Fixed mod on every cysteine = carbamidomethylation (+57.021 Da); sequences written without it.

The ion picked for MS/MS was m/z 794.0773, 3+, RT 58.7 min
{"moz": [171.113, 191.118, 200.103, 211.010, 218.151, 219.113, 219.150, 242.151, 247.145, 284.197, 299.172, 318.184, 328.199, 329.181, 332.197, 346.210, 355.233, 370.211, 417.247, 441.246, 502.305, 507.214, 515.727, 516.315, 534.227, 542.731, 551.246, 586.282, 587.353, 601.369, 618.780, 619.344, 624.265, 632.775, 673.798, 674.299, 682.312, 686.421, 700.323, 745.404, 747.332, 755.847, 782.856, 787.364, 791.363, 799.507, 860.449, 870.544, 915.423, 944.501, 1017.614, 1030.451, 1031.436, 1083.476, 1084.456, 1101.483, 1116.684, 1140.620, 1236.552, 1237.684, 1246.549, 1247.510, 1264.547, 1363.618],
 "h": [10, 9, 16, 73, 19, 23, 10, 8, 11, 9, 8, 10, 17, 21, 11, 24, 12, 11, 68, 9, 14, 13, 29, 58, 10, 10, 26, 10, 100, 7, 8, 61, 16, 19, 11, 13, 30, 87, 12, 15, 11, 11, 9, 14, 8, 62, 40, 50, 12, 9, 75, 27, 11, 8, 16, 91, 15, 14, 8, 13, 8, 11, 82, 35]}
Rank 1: KVDNENSQDAYVFALVAVAQAK
Est. probability: 0.99
Close rivals: nothing close
PTMs: none
Formula: C105H166N28O35
Precursor error: +1.3 ppm
Share of listed intensity explained: 81%
Backbone bonds with an ion: 16 of 21
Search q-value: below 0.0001
Source protein: PCI domain-containing protein (FUG_LOCUS562642, A0A2H3GXR5)
Residues: 104-125
Species: Gibberella zeae
Measured neutral mass: 2379.210 Da
Marked peaks:
171.113  int(VA)
191.118  int(FA-CO)
200.103  int(AQ)
218.151  y2
219.113  int(FA)
219.150  int(VF-CO)
242.151  int(AVA)
247.145  int(VF)
284.197  int(ALV)
299.172  int(VAQ)
318.184  int(VFA)
328.199  y3-H2O
329.181  y3-NH3
332.197  int(FAL)
346.210  y3
355.233  int(ALVA)
370.211  int(AVAQ)
417.247  y4
507.214  b9-NH3++
515.727  b9++
516.315  y5
542.731  b10-NH3++
551.246  b10++
586.282  b5
587.353  y6
624.265  b11-NH3++
632.775  b11++
673.798  b12-NH3++
674.299  b12-NH3++ 13C
682.312  b12++
686.421  y7
700.323  b6
747.332  b13-NH3++
755.847  b13++
782.856  b14-NH3++
787.364  b7
791.363  b14++
799.507  y8
870.544  y9
915.423  b8
1017.614  y10
1030.451  b9
1083.476  b10-H2O
1084.456  b10-NH3
1101.483  b10
1116.684  y11
1236.552  a11
1247.510  b11-NH3
1264.547  b11
1363.618  b12

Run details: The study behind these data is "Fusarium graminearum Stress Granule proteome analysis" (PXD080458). The sample comes from Fusarium graminearum. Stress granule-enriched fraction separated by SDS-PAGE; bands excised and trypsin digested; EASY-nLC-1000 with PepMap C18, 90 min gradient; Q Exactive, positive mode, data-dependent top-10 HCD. Experimental condition: extract: stress granule-enriched fraction. The proteins had been digested by trypsin. Instrument for these spectra: Q Exactive.